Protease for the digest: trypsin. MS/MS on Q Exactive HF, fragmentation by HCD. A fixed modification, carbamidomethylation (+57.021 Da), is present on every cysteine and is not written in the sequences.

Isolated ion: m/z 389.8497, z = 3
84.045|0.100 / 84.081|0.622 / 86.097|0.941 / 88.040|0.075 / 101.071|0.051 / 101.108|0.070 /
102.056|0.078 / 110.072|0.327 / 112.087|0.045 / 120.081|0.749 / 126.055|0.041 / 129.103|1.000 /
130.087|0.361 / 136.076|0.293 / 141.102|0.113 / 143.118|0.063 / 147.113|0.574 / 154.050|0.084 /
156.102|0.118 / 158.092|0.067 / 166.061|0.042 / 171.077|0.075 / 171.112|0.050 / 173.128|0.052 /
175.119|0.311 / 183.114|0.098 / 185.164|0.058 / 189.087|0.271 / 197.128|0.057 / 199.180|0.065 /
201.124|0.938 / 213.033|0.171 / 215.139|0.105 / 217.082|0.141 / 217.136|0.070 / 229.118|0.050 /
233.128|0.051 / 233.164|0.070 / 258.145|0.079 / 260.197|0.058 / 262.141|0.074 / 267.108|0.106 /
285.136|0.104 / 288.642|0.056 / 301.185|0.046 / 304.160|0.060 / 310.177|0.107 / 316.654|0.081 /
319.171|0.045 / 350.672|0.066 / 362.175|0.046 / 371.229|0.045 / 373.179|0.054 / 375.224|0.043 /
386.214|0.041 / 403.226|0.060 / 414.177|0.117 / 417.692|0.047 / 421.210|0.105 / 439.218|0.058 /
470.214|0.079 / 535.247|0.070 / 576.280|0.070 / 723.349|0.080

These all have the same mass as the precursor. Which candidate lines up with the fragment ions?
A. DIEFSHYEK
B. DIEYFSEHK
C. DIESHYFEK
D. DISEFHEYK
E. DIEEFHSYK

D - DISEFHEYK. Matches among the b and y ions: 6 for A, 3 for B, 5 for C, 9 for D and 4 for E.

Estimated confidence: secure, 99%
Interpreted peaks:
84.045	imm(E-H2O)
84.081	imm(K-NH3)
86.097	imm(L/I)
88.040	a1
101.108	imm(K)
102.056	imm(E)
110.072	imm(H)
120.081	imm(F)
129.103	y1-H2O
130.087	y1-NH3
136.076	imm(Y)
147.113	y1
189.087	int. SE-CO
201.124	a2
217.082	int. SE
229.118	b2
267.108	int. HE
285.136	int. FH
288.642	y4^2+
310.177	y2
362.175	y5^2+
414.177	int. EFH
417.692	y6-H2O^2+
421.210	y3-H2O
439.218	y3
470.214	y7^2+
576.280	y4
723.349	y5